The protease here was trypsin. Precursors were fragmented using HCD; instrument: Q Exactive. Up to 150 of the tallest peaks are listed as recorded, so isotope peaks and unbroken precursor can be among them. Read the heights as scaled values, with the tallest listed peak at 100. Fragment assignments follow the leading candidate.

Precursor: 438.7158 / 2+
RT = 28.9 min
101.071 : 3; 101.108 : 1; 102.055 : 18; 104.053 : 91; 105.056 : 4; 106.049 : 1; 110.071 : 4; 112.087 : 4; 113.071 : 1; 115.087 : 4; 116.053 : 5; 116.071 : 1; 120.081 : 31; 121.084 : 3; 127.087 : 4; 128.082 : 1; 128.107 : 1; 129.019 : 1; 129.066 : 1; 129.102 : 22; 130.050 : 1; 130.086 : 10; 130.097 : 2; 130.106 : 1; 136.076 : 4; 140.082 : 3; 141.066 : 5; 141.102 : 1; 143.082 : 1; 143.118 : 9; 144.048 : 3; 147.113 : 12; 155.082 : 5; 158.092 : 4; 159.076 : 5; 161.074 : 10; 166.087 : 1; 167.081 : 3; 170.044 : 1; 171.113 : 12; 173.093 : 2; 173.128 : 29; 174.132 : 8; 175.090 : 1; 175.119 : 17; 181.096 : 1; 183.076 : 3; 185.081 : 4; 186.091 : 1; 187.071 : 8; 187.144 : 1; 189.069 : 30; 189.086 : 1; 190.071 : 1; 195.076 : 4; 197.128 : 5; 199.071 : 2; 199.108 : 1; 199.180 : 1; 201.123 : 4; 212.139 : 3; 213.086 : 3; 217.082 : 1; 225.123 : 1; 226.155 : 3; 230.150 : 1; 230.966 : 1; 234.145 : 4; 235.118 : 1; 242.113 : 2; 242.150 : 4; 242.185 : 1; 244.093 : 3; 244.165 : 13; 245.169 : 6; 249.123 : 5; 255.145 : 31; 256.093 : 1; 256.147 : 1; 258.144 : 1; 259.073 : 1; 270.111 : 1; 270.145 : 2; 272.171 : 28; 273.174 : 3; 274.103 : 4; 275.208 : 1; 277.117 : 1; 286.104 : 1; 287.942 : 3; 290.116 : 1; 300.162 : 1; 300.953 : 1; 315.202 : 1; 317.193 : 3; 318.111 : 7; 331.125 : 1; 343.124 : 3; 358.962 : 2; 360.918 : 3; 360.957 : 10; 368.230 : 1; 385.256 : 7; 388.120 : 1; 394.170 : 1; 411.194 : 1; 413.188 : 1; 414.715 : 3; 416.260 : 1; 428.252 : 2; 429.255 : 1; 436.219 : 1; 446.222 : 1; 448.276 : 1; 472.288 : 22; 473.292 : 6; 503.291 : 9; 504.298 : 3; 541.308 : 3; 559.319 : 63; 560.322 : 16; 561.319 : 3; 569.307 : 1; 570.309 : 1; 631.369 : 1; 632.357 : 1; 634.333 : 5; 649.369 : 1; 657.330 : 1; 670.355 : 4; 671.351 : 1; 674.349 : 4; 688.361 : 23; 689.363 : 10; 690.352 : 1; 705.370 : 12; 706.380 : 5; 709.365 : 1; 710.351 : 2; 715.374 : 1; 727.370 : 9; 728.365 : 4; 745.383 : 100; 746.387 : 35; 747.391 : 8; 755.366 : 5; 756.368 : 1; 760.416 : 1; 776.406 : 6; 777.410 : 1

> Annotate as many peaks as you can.
102.055 immonium E, 104.053 immonium M, 105.056 immonium M+i, 112.087 immonium R-NH3, 158.092 y1-NH3, 159.076 internal-GE-CO, 161.074 a2, 173.128 internal-SL-CO, 174.132 internal-SL-CO+i, 175.119 y1, 187.071 internal-GE, 189.069 b2, 189.086 internal-ES-CO, 190.071 b2+i, 199.071 internal-ES-H2O, 201.123 internal-SL, 217.082 internal-ES, 255.145 y2-NH3, 256.093 internal-GES-H2O, 256.147 y2-NH3+i, 272.171 y2, 273.174 y2+i, 274.103 internal-GES, 290.116 a3, 318.111 b3, 368.230 y3-NH3, 385.256 y3, 472.288 y4, 473.292 y4+i, 541.308 y5-H2O, 559.319 y5, 560.322 y5+i, 670.355 y6-H2O, 688.361 y6, 689.363 y6+i, 727.370 y7-H2O, 745.383 y7, 746.387 y7+i, 747.391 y7+2i

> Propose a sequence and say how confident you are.
MGESSLPR
Confidence: high, 99%